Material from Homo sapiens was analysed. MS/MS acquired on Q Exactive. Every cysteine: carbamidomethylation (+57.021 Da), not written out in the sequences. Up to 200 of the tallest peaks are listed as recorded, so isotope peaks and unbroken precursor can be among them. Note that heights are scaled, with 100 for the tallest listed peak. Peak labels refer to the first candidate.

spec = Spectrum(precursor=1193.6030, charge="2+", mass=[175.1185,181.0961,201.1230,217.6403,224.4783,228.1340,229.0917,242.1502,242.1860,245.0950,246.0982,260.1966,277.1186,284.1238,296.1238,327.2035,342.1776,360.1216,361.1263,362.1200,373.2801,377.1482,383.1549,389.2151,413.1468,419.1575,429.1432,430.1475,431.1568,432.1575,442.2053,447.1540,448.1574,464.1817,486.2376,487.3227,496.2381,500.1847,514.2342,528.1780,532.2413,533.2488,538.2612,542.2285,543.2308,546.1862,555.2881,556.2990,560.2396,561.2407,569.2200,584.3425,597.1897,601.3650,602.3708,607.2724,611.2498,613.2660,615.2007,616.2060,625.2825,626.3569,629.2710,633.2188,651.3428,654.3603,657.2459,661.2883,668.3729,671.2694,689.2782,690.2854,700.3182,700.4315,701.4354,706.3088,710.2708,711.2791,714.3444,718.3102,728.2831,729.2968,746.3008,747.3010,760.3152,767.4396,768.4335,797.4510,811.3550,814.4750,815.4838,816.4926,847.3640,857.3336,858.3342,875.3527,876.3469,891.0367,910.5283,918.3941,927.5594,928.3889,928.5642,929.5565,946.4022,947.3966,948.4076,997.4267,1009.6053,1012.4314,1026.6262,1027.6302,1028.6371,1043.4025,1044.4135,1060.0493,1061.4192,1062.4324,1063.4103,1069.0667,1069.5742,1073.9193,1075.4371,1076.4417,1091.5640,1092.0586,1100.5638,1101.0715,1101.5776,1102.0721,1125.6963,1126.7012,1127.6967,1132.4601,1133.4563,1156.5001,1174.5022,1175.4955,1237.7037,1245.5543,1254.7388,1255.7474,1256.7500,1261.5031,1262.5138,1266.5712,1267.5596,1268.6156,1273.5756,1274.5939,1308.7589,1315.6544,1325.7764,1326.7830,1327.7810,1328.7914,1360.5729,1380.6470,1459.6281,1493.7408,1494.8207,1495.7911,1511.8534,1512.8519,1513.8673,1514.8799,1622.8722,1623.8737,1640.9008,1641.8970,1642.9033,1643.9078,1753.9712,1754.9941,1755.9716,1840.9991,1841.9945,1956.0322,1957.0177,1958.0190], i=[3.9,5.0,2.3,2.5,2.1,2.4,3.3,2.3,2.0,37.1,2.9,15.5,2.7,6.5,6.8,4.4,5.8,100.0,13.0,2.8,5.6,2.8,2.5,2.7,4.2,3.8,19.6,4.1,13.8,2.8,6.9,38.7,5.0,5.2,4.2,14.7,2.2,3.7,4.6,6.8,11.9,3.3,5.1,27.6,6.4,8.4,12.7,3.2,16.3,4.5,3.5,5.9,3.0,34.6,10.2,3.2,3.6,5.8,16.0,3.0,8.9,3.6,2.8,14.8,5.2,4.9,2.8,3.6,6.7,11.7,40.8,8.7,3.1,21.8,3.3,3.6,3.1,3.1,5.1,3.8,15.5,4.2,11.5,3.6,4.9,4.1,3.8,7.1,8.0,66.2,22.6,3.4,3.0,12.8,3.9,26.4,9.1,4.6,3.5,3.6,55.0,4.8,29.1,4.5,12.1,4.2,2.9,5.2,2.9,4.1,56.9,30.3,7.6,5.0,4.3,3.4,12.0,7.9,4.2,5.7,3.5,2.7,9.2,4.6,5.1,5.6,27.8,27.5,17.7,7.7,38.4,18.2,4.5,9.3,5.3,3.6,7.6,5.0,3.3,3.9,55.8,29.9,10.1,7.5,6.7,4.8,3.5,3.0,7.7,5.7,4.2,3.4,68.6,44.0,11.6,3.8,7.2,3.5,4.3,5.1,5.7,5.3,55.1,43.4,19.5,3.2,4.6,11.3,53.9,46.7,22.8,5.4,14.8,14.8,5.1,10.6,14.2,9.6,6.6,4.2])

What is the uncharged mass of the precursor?
Applying (m/z − 1.00728) × 2 yields 2385.191 Da.

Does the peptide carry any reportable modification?
Yes, the peptide has oxidation on M4.

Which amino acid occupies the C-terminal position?
Lysine, symbol K.

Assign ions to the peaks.
260.1966 y2 +LK | 373.2801 y3 +I | 487.3227 y4 +N | 601.3650 y5 +N | 700.4315 y6 +V | 814.4750 y7 +N | 927.5594 y8 +I | 1026.6262 y9 +V | 1125.6963 y10 +V | 1254.7388 y11 +E | 1325.7764 y12 +A | 1511.8534 y13 +W | 1640.9008 y14 +E | 1753.9712 y15 +I | 1840.9991 y16 +S | 1956.0322 y17 +D | 1100.5638 y19++ +PM(ox) | 284.1238 b3 +DAP | 431.1568 b4 +M(ox) | 546.1862 b5 +D | 633.2188 b6 +S | 746.3008 b7 +I | 875.3527 b8 +E | 1061.4192 b9 +W | 1132.4601 b10 +A | 1261.5031 b11 +E | 1360.5729 b12 +V | 1459.6281 b13 +V | 242.1860 y2-H2O | 584.3425 y5-NH3 | 797.4510 y7-NH3 | 910.5283 y8-NH3 | 1009.6053 y9-NH3 | 1237.7037 y11-NH3 | 1308.7589 y12-NH3 | 1494.8207 y13-NH3 | 1622.8722 y14-H2O | 1623.8737 y14-NH3 | 1091.5640 y19-H2O++ | 413.1468 b4-H2O | 528.1780 b5-H2O | 569.2200 b6-CH4SO | 615.2007 b6-H2O | 728.2831 b7-H2O | 811.3550 b8-CH4SO | 857.3336 b8-H2O | 997.4267 b9-CH4SO | 1043.4025 b9-H2O | 718.3102 a7 | 201.1230 int SI | 228.1340 int IN | 229.0917 int NN | 245.0950 int PM(ox) | 327.2035 int VIN | 342.1776 int NNI | 360.1216 int PM(ox)D | 442.2053 int NVNN | 447.1540 int PM(ox)DS | 486.2376 int WAEV | 560.2396 int PM(ox)DSI | 689.2782 int PM(ox)DSIE | 246.0982 int PM(ox) iso1 | 361.1263 int PM(ox)D iso1 | 432.1575 b4 iso1 | 448.1574 int PM(ox)DS iso1 | 561.2407 int PM(ox)DSI iso1 | 602.3708 y5 iso1 | 616.2060 b6-H2O iso1 | 690.2854 int PM(ox)DSIE iso1 | 701.4354 y6 iso1 | 729.2968 b7-H2O iso1 | 747.3010 b7 iso1 | 815.4838 y7 iso1 | 816.4926 y7 iso2 | 858.3342 b8-H2O iso1 | 876.3469 b8 iso1 | 928.5642 y8 iso1 | 929.5565 y8 iso2 | 1027.6302 y9 iso1 | 1028.6371 y9 iso2 | 1044.4135 b9-H2O iso1 | 1062.4324 b9 iso1 | 1092.0586 y19-H2O++ iso1 | 1101.0715 y19++ iso1 | 1101.5776 y19++ iso2 | 1102.0721 y19++ iso3 | 1126.7012 y10 iso1 | 1127.6967 y10 iso2 | 1133.4563 b10 iso1 | 1255.7474 y11 iso1 | 1256.7500 y11 iso2 | 1262.5138 b11 iso1 | 1326.7830 y12 iso1 | 1327.7810 y12 iso2 | 1328.7914 y12 iso3 | 1512.8519 y13 iso1 | 1513.8673 y13 iso2 | 1514.8799 y13 iso3 | 1641.8970 y14 iso1 | 1642.9033 y14 iso2 | 1643.9078 y14 iso3 | 1754.9941 y15 iso1 | 1755.9716 y15 iso2 | 1841.9945 y16 iso1 | 1957.0177 y17 iso1 | 1958.0190 y17 iso2

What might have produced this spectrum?
DAPM(ox)DSIEWAEVVINVNNILK, almost certain